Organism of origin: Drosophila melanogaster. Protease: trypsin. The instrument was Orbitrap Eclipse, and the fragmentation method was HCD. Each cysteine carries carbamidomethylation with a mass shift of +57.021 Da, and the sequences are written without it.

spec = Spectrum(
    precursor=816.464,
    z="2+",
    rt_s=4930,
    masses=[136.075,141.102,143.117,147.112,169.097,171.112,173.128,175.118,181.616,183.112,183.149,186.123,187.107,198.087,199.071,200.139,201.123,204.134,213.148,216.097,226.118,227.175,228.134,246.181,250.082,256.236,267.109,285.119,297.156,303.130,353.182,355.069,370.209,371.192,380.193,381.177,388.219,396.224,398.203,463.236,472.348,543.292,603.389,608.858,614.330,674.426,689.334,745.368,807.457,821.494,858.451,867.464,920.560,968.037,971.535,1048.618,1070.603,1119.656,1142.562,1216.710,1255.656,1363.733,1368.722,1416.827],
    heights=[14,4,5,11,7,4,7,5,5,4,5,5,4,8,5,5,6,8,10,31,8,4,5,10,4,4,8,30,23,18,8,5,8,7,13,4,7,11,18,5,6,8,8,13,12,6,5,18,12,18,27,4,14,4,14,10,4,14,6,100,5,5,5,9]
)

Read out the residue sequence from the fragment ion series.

At charge 2+, a precursor m/z of 816.464 gives a neutral mass of 1630.913 Da.

Beginning at water plus a proton (19.018), read the y ions from the C-terminus:
y1 147.112: +128.094 = K
y2 246.181: +99.069 = V
y4 472.348: +226.167 = perhaps L/I + L/I
y5 603.389: +131.041 = M
y6 674.426: +71.037 = A
y7 821.494: +147.068 = F
y8 920.560: +99.066 = V
y9 1048.618: +128.058 = Q
y10 1119.656: +71.038 = A
y11 1216.710: +97.054 = P
y13 1416.827: +200.117 = a gap (could be L/I + S, or T + V, in either order)
Final y -> MH+: 215.09 = a gap (could be N + T, or Q + S, in either order)

In the b series, reading runs from the N-terminus and begins at a proton (1.007):
b2 216.097: +215.090 = a gap (could be N + T, or Q + S, in either order)
b3 303.130: +87.033 = S

Given the precursor mass, the b ion at 303.130 and the y ion at 1216.710 break bonds that are 113.09 apart: L/I

So far the sequence reads <215.090>SLPAQVFAM<226.167>VK, with masses in place of the unread parts. I and L are not distinguished.

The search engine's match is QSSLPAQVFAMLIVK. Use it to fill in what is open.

QS accounts for the 215.090 gap (calc. 215.091).
LI accounts for the 226.167 gap (calc. 226.168).
Whole peptide: calculated 1630.912 Da, measured 1630.913.

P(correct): 0.99
Identified fragments: 141.102 (internal PA-CO) | 147.112 (y1+) | 169.097 (internal PA) | 173.128 (internal SL-CO) | 183.112 (internal SL-H2O) | 198.087 (b2-H2O+) | 199.071 (b2-NH3+) | 200.139 (internal QV-CO) | 201.123 (internal SL) | 216.097 (b2+) | 227.175 (internal LI) | 228.134 (internal QV) | 246.181 (y2+) | 285.119 (b3-H2O+) | 297.156 (internal PAQ) | 303.130 (b3+) | 396.224 (internal PAQV) | 398.203 (b4-H2O+) | 463.236 (internal FAML) | 472.348 (y4+) | 543.292 (internal PAQVF) | 603.389 (y5+) | 608.858 (y11++) | 614.330 (internal PAQVFA) | 674.426 (y6+) | 807.457 (prec-H2O++) | 821.494 (y7+) | 920.560 (y8+) | 1048.618 (y9+) | 1119.656 (y10+) | 1142.562 (b11-H2O+) | 1216.710 (y11+) | 1255.656 (b12-H2O+) | 1368.722 (b13-H2O+) | 1416.827 (y13+)